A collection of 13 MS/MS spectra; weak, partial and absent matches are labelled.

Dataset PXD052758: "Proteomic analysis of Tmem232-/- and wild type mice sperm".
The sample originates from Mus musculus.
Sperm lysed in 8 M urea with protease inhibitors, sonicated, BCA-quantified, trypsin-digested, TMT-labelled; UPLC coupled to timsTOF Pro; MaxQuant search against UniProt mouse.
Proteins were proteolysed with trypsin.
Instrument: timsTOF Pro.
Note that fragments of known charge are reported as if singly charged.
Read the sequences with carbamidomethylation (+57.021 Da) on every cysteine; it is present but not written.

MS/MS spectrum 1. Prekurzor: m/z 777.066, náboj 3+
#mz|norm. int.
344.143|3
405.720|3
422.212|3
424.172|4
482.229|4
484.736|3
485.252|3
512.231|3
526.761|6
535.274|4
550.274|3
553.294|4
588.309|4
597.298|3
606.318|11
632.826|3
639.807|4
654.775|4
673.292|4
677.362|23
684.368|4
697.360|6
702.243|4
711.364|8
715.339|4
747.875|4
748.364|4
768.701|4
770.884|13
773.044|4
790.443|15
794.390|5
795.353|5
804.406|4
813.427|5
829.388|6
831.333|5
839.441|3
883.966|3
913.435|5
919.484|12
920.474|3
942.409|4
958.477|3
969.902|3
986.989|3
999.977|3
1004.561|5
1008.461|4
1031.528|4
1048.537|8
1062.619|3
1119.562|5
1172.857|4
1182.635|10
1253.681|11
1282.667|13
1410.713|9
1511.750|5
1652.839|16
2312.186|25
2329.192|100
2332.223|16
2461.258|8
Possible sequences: unassigned
Observed mass: 2328.176 Da

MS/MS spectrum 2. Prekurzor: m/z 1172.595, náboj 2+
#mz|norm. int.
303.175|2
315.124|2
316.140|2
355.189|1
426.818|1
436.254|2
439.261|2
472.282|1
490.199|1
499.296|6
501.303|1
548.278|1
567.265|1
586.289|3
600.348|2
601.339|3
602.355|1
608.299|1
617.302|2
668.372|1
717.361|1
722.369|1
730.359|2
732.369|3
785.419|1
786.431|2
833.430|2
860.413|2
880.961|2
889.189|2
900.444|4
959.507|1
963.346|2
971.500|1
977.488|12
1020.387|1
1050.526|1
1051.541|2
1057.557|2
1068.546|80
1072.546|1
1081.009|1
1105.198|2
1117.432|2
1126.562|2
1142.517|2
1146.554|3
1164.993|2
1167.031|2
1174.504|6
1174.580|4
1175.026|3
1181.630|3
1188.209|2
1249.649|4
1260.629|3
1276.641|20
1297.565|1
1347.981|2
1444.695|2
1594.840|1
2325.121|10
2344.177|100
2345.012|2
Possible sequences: {"TETITGFQVDAIPAN[Deamidated]GQTPVQR": "secure"}
From protein: Fibronectin (Fn1, P11276); Observed mass: 2343.175 Da; Stretches of unproven order: T1-E2, T3-F7, Q8-V9, D10-A11, G16-Q17, P19-V20, Q21-R22
Ion assignments: 303.175 (y(2)), 499.296 (y(4)), 600.348 (y(5)), 732.369 (b(7)-H2O), 785.419 (y(7)), 860.413 (b(8)-H2O), 900.444 (y(8)), 971.500 (y(9)), 977.488 (b(9)), 1050.526 (y(10)-H2O), 1057.557 (y(20)^2), 1068.546 (y(10)), 1181.630 (y(11)), 1276.641 (b(12)), 1594.840 (y(15)), 2344.177 (parent)

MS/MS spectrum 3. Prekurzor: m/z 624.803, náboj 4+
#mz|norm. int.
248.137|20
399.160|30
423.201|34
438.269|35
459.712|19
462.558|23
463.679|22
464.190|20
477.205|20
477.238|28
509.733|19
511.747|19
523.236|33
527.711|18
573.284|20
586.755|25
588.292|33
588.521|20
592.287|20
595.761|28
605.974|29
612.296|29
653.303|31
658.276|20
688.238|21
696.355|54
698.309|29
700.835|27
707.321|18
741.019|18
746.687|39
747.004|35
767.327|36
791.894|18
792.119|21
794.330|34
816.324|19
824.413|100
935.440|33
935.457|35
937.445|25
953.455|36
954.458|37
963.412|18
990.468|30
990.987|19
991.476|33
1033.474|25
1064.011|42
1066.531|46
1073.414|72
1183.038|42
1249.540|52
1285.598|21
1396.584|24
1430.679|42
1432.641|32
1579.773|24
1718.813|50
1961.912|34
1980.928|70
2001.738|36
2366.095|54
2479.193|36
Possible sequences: {"LQQFFN[Deamidated]HHMFVLEQEEYKK": "favoured"}
Observed mass: 2495.183 Da
Ion assignments: 423.201 (int(QFF)), 438.269 (y(3)), 477.238 (y(7)^2), 573.284 (y(13)^3), 696.355 (y(5)), 707.321 (b(11)-NH3^2), 824.413 (y(6)), 935.440 (y(7)-H2O), 953.455 (y(7)), 954.458 (y(7) isotope), 990.468 (y(15)^2), 1064.011 (y(16)^2), 1066.531 (y(8)), 1183.038 (y(18)-H2O^2), 1430.679 (b(11)), 1961.912 (y(15)-H2O), 2366.095 (y(18)-NH3)

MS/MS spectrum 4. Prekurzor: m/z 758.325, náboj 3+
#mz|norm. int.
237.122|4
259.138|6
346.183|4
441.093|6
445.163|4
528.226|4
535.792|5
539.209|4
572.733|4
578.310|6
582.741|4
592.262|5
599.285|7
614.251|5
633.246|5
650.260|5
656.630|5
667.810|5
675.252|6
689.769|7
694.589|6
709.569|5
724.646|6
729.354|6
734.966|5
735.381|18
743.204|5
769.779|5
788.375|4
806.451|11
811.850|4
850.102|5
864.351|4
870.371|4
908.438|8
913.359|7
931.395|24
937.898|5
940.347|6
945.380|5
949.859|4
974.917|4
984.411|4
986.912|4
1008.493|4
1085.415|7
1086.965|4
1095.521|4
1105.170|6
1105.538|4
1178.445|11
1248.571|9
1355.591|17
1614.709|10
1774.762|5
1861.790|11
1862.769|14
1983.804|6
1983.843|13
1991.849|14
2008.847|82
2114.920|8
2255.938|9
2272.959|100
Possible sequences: unassigned
Observed mass: 2271.953 Da

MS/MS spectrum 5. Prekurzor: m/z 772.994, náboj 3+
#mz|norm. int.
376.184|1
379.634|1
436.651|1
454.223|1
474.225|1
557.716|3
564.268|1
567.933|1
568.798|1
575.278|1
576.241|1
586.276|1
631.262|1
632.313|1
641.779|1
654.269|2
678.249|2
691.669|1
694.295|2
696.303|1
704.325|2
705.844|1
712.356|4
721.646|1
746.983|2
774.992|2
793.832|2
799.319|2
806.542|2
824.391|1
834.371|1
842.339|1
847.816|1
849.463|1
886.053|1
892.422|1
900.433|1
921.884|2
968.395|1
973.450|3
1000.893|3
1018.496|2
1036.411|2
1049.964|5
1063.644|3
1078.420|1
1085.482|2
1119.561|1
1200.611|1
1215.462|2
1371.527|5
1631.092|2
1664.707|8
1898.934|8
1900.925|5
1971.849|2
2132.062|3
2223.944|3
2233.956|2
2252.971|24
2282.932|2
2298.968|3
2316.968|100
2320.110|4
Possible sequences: {"M[Oxidation]AQQMLDLEEQLEEEEAAR with a calcium ion in place of two protons (+37.947 Da); the site is not settled": "outside chance"}
Observed mass: 2315.960 Da
Ion assignments: 575.278 (y(5)), 704.325 (y(6)), 921.884 (y(15)^2), 1049.964 (y(17)^2), 1085.482 (y(18)^2), 1371.527 (b(11)), 2316.968 (parent)

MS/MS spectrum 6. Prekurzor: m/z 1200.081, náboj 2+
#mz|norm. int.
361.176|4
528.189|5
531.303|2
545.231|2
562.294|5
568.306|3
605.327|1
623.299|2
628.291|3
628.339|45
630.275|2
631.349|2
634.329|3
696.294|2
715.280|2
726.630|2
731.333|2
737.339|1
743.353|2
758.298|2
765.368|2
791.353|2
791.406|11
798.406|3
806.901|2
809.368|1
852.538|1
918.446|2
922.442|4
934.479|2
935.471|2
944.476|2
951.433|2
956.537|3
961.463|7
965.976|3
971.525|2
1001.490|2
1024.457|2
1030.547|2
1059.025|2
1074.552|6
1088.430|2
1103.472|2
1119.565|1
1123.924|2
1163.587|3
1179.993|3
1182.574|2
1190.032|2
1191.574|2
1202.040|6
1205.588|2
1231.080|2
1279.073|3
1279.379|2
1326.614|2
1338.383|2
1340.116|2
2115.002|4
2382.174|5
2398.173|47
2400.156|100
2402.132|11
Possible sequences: {"K[Carbamyl]DLYANNVLSGGTTMYPGIADR": "uncertain"}
Observed mass: 2398.147 Da
Ion assignments: 628.339 (y(6)), 634.329 (b(5)), 731.333 (b(6)-NH3), 791.406 (y(7)), 922.442 (y(8)), 961.463 (b(8)), 1074.552 (b(9)), 1191.574 (parent-NH3^2)

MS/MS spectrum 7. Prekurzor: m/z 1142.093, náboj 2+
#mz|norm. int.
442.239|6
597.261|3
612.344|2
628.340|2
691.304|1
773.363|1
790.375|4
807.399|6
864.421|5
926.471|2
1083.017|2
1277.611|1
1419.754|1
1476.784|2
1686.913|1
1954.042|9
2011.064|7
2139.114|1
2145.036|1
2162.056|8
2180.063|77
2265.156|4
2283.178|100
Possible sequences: {"GSQGPP[Oxidation]GPIGPP[Oxidation]GLIGEQGIP[Oxidation]GPR": "outside chance"}
Observed mass: 2282.171 Da
Ion assignments: 442.239 (y(4)), 597.261 (b(7)), 612.344 (y(6)), 790.375 (b(9)-NH3), 807.399 (b(9)), 864.421 (b(10)), 926.471 (y(9)), 1419.754 (y(14)), 1476.784 (y(15)), 1686.913 (y(17)), 1954.042 (y(20)), 2011.064 (y(21)), 2139.114 (y(22)), 2283.178 (parent)

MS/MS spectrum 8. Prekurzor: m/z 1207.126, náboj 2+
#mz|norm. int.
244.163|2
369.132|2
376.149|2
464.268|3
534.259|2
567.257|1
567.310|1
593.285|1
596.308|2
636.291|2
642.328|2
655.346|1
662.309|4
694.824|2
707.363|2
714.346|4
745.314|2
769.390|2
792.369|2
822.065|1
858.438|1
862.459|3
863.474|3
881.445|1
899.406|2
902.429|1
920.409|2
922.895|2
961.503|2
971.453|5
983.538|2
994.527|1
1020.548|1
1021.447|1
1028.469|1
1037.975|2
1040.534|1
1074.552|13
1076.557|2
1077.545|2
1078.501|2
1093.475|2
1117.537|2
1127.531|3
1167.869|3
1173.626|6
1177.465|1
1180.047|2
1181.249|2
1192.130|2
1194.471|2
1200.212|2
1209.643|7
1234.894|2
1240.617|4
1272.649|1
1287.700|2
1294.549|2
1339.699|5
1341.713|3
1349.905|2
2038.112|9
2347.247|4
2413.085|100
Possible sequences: {"M[Oxidation]VEPIQGEAGVIVPDPGYLTGVR": "probable"}
From protein: Ornithine aminotransferase, mitochondrial (Oat, P29758); Observed mass: 2412.237 Da; Stretches of unproven order: M1-E3, P4-Q6, G7-A9, P14-R23
Ion assignments: 376.149 (b(3)), 714.346 (b(6)), 971.453 (b(9)), 1028.469 (b(10)), 1074.552 (y(10)), 1127.531 (b(11)), 1173.626 (y(11)), 1240.617 (b(12)), 1339.699 (b(13)), 2038.112 (y(20))

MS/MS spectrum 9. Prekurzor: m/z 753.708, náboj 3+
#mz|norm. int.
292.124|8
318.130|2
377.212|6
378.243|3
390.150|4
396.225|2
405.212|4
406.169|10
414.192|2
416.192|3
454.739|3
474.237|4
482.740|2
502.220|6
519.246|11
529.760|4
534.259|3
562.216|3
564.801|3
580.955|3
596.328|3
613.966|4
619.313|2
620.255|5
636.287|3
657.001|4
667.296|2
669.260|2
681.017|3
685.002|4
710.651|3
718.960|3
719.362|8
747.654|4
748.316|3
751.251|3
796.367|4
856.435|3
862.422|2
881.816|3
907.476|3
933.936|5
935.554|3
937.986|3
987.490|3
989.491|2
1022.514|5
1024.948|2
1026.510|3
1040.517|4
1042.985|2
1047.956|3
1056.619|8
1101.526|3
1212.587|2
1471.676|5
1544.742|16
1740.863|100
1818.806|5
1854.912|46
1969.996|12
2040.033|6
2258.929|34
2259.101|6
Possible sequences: {"GYALNPVANFHLQN[Deamidated]GAVMWR": "uncertain"}
Observed mass: 2258.102 Da
Ion assignments: 292.124 (b(3)), 396.225 (int(ALNP)), 405.212 (b(4)), 502.220 (b(5)-NH3), 519.246 (b(5)), 529.760 (y(9)-NH3^2), 719.362 (y(6)), 862.422 (y(15)-NH3^2), 1042.985 (b(19)^2), 1101.526 (y(19)^2), 1212.587 (y(10)), 1544.742 (y(13)), 1740.863 (y(15)), 1854.912 (y(16)), 2259.101 (parent)

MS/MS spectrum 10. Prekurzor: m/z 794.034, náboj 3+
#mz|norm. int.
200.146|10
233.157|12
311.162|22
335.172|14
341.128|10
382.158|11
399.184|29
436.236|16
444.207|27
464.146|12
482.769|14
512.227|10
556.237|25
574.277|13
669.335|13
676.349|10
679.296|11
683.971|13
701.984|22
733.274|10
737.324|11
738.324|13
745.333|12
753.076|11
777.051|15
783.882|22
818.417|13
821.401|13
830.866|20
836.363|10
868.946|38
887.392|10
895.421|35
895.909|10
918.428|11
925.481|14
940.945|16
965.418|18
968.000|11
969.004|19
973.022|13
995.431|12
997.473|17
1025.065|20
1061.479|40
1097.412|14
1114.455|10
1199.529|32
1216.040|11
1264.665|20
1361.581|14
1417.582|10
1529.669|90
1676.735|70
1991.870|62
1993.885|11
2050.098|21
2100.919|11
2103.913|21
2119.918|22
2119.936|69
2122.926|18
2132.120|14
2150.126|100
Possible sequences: {"FIQDSIFGLCPHMTEDNKDL": "favoured"}
Observed mass: 2379.080 Da
Ion assignments: 444.207 (int(IQDS)), 895.421 (y(15)^2), 965.418 (y(8)), 1199.529 (y(10)), 1529.669 (y(13)), 1676.735 (y(14)), 1991.870 (y(17)), 2119.936 (y(18))

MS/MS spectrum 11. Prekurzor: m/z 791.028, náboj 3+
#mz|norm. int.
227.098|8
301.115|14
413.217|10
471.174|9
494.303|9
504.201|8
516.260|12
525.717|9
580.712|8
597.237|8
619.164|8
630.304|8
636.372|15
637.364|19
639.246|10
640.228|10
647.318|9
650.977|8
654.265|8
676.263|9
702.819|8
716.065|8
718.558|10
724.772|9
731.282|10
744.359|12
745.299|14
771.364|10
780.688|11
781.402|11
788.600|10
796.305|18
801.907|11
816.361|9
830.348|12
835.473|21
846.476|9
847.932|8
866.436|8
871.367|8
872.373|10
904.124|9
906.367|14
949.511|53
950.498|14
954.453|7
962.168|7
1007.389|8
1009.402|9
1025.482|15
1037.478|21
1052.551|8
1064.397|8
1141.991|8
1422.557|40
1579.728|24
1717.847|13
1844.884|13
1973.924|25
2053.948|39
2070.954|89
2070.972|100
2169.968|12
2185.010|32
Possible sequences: {"EGNPEEDITADQTNAQAAALYK, carrying a sodium ion in place of a proton (+21.982 Da) at an undetermined site": "uncertain"}
Observed mass: 2370.062 Da
Ion assignments: 301.115 (b(3)), 494.303 (y(4)), 636.372 (y(6)), 647.318 (y(12)^2), 781.402 (y(15)-NH3^2), 835.473 (y(8)), 949.511 (y(9)), 1007.389 (b(9)), 1422.557 (b(13)), 1844.884 (y(17)), 1973.924 (y(18)), 2053.948 (y(19)-NH3), 2070.954 (y(19)), 2185.010 (y(20))

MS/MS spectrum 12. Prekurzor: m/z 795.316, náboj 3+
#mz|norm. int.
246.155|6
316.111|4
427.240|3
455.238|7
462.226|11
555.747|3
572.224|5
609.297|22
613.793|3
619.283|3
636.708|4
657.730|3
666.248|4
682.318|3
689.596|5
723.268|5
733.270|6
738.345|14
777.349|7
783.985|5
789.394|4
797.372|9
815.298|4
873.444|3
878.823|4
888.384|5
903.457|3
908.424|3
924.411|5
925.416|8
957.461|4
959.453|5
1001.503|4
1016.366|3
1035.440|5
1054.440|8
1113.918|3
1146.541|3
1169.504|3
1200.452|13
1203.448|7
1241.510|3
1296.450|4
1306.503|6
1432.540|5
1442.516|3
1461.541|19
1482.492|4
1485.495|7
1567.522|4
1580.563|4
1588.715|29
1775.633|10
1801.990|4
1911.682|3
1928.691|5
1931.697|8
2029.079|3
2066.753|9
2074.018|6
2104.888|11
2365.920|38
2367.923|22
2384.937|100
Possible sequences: {"AFVHWYVGEGM[Oxidation]EEGEFSEAR and a calcium ion in place of two protons (+37.947 Da), position not fixed by the fragments": "probable"}
Observed mass: 2382.926 Da
Ion assignments: 246.155 (y(2)), 455.238 (b(4)), 462.226 (y(4)), 609.297 (y(5)), 689.596 (y(17)^3), 738.345 (y(6)), 777.349 (y(7)-H2O), 903.457 (b(7)), 924.411 (y(8)), 1146.541 (b(10)), 1580.563 (y(14)), 1775.633 (b(15)), 1911.682 (y(16)-H2O), 2066.753 (y(17))

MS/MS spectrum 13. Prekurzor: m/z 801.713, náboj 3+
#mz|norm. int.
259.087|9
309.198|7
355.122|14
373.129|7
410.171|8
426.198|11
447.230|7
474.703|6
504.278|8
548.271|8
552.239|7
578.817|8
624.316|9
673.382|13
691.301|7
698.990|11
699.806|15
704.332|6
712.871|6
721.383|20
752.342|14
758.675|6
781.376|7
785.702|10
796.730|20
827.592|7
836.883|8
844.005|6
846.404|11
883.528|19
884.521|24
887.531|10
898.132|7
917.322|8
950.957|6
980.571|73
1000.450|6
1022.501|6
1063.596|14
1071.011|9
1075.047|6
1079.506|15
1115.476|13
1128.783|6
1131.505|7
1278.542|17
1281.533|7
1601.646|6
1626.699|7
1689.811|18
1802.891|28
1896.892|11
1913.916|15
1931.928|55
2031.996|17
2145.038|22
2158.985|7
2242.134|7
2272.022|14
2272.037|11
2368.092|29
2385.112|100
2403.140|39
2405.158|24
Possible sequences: {"EENVEIHQTLDQTLLELNNL and a calcium ion in place of two protons (+37.947 Da), position not fixed by the fragments": "uncertain"}
Observed mass: 2402.117 Da
Ion assignments: 355.122 (b(3)-H2O), 373.129 (b(3)), 426.198 (b(7)^2), 836.883 (y(14)-NH3^2), 1022.501 (b(17)^2), 1079.506 (b(18)^2), 1689.811 (y(14)), 1802.891 (y(15)), 1913.916 (y(16)-H2O), 1931.928 (y(16)), 2145.038 (y(18)), 2272.037 (b(19)), 2403.140 (parent)